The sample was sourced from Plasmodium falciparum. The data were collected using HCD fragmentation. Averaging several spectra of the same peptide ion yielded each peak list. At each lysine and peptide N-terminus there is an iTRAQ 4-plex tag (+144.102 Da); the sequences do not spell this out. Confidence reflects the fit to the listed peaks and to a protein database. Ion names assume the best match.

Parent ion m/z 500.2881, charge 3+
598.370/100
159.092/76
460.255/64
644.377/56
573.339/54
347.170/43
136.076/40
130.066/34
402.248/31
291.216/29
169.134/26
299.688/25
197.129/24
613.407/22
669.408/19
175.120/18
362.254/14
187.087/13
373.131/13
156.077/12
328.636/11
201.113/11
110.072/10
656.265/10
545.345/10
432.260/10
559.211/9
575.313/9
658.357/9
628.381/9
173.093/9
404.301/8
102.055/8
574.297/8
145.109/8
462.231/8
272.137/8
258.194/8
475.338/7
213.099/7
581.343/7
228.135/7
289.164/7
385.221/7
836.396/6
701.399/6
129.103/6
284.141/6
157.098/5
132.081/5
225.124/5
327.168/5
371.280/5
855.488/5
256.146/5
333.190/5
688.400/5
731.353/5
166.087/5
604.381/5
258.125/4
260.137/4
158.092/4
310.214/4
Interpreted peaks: y(1) +R (175.120), y(2) +N (289.164), y(3) +L (402.248), y(5) +PV (598.370), y(5)²⁺ (299.688), y(6) +A (669.408), y(7) +W (855.488), b(2) +SD (347.170), b(3) +L (460.255), b(4) +L (573.339), b(5) +A (644.377), y(1)-NH3 (158.092), y(2)-NH3 (272.137), y(3)-NH3 (385.221), y(5)-NH3 (581.343), a(3) (432.260), a(4) (545.345), internal PV-CO (169.134), internal PV (197.129), internal LN (228.135), internal AW (258.125), internal PVL (310.214), W immonium (159.092), tag ion (145.109)
Rank 1: SDLLAWAPVLNR
How sure: 99%
Alternative assignments: none
PTMs: only the fixed ones
Calculated monoisotopic mass: 1497.8425 Da
Share of listed intensity explained: 60%
Backbone bonds with an ion: 9 of 11
Residues the ladder does not order: S1-D2, P8-V9